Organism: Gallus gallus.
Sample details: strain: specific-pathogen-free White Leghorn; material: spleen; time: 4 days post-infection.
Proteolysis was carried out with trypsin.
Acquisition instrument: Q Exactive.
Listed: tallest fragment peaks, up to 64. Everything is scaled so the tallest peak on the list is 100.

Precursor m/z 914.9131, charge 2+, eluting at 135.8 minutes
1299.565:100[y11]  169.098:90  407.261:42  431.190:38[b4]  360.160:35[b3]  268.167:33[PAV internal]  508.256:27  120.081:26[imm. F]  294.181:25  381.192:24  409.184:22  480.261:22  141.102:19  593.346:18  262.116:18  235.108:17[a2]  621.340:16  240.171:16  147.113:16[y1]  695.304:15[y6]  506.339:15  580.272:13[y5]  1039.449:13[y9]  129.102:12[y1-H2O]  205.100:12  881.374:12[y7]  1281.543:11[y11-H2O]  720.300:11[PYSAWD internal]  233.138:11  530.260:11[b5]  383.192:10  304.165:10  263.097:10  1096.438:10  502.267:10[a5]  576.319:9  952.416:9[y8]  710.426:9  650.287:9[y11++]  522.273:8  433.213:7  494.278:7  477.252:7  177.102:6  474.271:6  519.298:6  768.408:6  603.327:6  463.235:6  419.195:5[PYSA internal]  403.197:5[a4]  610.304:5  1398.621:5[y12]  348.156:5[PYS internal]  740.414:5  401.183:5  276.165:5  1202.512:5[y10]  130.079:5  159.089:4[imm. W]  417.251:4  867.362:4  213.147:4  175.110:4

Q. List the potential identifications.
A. DFPAVPYSAWDFNDGK, probability 0.99

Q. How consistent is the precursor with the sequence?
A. A theoretical m/z of 914.9125 puts the error at +0.7 ppm.

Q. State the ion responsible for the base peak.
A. The peak at m/z 1299.565 is y11: the last 11 residues (PYSAWDFNDGK), charge 1+.

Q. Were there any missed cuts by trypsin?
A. No, none.

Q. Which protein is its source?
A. Alpha-amylase (amy, Q98942), residues 140 to 155; number of other genes with the same peptide: 1.